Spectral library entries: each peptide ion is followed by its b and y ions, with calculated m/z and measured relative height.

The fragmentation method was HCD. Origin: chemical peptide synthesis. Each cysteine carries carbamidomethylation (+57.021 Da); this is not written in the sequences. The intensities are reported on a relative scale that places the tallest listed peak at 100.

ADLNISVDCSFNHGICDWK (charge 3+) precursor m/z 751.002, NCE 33
m/z: 147.113 Int.: 28 y1
m/z: 187.071 Int.: 23 b2
m/z: 300.155 Int.: 27 b3
m/z: 333.192 Int.: 100 y2
m/z: 414.198 Int.: 39 b4
m/z: 448.219 Int.: 13 y3
m/z: 515.232 Int.: 2 y8^2
m/z: 527.282 Int.: 12 b5
m/z: 608.250 Int.: 30 y4
m/z: 632.282 Int.: 5 y10^2
m/z: 712.298 Int.: 25 y11^2
m/z: 721.334 Int.: 8 y5
m/z: 769.811 Int.: 30 y12^2
m/z: 778.355 Int.: 39 y6
m/z: 819.345 Int.: 19 y13^2
m/z: 862.861 Int.: 75 y14^2
m/z: 915.414 Int.: 25 y7
m/z: 919.403 Int.: 23 y15^2
m/z: 976.425 Int.: 11 y16^2
m/z: 1029.457 Int.: 18 y8
m/z: 1176.526 Int.: 12 y9
m/z: 1263.557 Int.: 11 y10
m/z: 1423.588 Int.: 3 y11
m/z: 1538.615 Int.: 6 y12

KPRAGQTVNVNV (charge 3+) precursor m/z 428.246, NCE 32
m/z: 118.086 Int.: 13 y1
m/z: 226.155 Int.: 1 b2
m/z: 232.129 Int.: 7 y2
m/z: 255.661 Int.: 1 b5^2
m/z: 319.690 Int.: 4 b6^2
m/z: 331.198 Int.: 1 y3
m/z: 370.214 Int.: 42 b7^2
m/z: 382.256 Int.: 1 b3
m/z: 419.748 Int.: 44 b8^2
m/z: 453.293 Int.: 1 b4
m/z: 476.770 Int.: 100 b9^2
m/z: 526.304 Int.: 13 b10^2
m/z: 583.325 Int.: 3 b11^2
m/z: 638.373 Int.: 8 b6
m/z: 739.421 Int.: 11 b7
m/z: 773.415 Int.: 1 y7
m/z: 838.489 Int.: 12 b8
m/z: 952.532 Int.: 16 b9
m/z: 1051.601 Int.: 1 b10

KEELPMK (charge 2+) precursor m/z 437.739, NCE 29
m/z: 147.113 Int.: 98 y1
m/z: 258.145 Int.: 7 b2
m/z: 278.153 Int.: 18 y2
m/z: 375.206 Int.: 100 y3
m/z: 387.187 Int.: 5 b3
m/z: 488.290 Int.: 22 y4
m/z: 500.271 Int.: 45 b4
m/z: 597.324 Int.: 11 b5
m/z: 617.333 Int.: 32 y5
m/z: 728.365 Int.: 30 b6
m/z: 746.375 Int.: 94 y6

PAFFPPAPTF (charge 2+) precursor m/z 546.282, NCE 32
m/z: 166.086 Int.: 65 y1
m/z: 169.097 Int.: 65 b2
m/z: 267.134 Int.: 19 y2
m/z: 316.166 Int.: 94 b3
m/z: 364.187 Int.: 100 y3
m/z: 463.234 Int.: 47 b4
m/z: 532.277 Int.: 39 y5
m/z: 560.287 Int.: 17 b5
m/z: 629.329 Int.: 50 y6
m/z: 728.377 Int.: 97 b7